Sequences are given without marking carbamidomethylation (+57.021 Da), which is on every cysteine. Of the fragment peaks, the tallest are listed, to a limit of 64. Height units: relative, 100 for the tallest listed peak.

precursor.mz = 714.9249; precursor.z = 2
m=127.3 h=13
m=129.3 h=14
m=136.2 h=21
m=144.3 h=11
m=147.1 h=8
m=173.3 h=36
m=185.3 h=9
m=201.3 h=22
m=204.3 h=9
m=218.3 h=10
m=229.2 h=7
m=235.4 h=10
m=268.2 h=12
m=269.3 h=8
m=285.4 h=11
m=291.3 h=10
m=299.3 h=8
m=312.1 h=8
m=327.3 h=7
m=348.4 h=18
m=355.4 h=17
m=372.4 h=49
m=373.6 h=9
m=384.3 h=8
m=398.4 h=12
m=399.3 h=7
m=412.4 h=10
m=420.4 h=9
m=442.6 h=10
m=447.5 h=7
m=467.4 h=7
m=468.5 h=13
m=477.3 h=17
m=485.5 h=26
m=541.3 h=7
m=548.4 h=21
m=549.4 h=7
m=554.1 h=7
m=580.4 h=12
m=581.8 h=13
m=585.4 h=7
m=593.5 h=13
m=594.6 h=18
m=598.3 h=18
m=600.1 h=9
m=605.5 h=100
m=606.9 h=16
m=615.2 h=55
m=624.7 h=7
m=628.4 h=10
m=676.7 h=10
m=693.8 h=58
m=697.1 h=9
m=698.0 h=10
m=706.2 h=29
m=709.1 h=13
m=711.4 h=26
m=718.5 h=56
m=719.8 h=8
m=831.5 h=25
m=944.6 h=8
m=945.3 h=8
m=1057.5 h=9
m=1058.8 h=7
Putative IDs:
1) TVK(+43.01)LLLLGAGESGK - 0.90
Modifications: carbamylation on K3; Monoisotopic mass: 1427.8348 Da; Mass error: +0.3 ppm; Share of listed intensity explained: 58%; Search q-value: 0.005; Neutral mass: 1427.835 Da
Matched peaks: 147.1 [y1 +K], 204.3 [y2 +G], 291.3 [y3 +S], 420.4 [y4 +E], 477.3 [y5 +G], 548.4 [y6 +A], 605.5 [y7 +G], 718.5 [y8 +L], 831.5 [y9 +L], 944.6 [y10 +L], 615.2 [y12++ +K(+43.01)L], 201.3 [b2 +TV], 372.4 [b3 +K(+43.01)], 485.5 [b4 +L], 598.3 [b5 +L], 711.4 [b6 +L], 129.3 [y1-H2O], 355.4 [b3-NH3], 467.4 [b4-H2O], 468.5 [b4-NH3], 580.4 [b5-H2O], 173.3 [a2], 706.2 [prec-H2O++], 373.6 [b3 isotope], 549.4 [y6 isotope]

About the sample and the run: Biological source: Mus musculus. Protease used: trypsin. Measured on Orbitrap Fusion Lumos (HCD). Fragment masses are of low resolution, good to about 0.5 m/z.